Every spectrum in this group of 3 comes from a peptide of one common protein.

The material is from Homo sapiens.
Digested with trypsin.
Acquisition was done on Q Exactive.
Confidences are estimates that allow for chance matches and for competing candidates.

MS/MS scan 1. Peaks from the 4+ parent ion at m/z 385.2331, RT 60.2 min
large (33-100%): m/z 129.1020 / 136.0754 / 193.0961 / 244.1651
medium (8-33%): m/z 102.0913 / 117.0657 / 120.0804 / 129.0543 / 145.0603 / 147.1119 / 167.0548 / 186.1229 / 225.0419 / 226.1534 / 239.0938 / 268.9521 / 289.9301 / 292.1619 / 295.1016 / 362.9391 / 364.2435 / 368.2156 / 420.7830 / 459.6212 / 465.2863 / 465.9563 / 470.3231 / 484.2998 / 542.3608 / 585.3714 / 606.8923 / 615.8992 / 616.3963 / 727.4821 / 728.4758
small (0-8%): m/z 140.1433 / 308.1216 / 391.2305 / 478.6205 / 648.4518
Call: SGYYKVLGKGKLPK (confident, 99%)
Fragment matches: a2 117.0657 | y1-18 129.1020 | imm Y 136.0754 | b2 145.0603 | y1 147.1119 | internal GK 186.1229 | y2-18 226.1534 | y2 244.1651 | internal YK 292.1619 | b3 308.1216 | y7^2 364.2435 | internal YKV 391.2305 | y8^2 420.7830 | y12^3 465.2863 | y9^2 470.3231 | y13^3 484.2998 | y5 542.3608 | y11^2 615.8992 | y7 727.4821

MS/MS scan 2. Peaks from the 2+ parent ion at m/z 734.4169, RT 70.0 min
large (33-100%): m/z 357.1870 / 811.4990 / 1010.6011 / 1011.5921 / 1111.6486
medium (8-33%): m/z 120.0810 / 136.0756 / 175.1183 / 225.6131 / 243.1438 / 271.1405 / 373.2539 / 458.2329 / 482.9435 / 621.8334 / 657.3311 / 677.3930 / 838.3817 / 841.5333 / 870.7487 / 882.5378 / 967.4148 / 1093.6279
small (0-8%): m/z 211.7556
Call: NK[GG]TGAAPIIDVVR (confident, 99%)
Fragment matches: y1 175.1183 | b2 357.1870 | y3 373.2539 | b3 458.2329 | b6 657.3311 | y12^2 677.3930 | y7 811.4990 | y8 882.5378 | y10 1010.6011 | y11-18 1093.6279 | y11 1111.6486

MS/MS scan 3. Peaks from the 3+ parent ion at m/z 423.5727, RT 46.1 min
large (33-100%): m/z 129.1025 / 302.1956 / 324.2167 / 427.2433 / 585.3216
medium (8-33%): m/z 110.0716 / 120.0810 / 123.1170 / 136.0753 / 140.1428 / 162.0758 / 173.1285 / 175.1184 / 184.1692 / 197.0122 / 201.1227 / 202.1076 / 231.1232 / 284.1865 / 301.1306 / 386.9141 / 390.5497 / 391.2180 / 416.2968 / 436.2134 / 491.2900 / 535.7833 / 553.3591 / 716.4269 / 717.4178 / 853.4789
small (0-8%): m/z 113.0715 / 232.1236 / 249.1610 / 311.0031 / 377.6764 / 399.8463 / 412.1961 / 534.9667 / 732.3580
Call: VGMKHYHLKR (confident, 99%)
Fragment matches: imm H 110.0716 | a2 129.1025 | imm Y 136.0753 | y1 175.1184 | y9^3 390.5497 | y3 416.2968 | y6^2 427.2433 | y7^2 491.2900 | y4 553.3591 | y9^2 585.3216 | y5 716.4269 | y6 853.4789

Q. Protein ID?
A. Large ribosomal subunit protein uL15 (RPL27A, P46776).

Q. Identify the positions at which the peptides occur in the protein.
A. VGMKHYHLKR (56-65), NKTGAAPIIDVVR (93-105), SGYYKVLGKGKLPK (106-119).

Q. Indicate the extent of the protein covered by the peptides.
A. Residue count: 37 covered of 148 total (25%).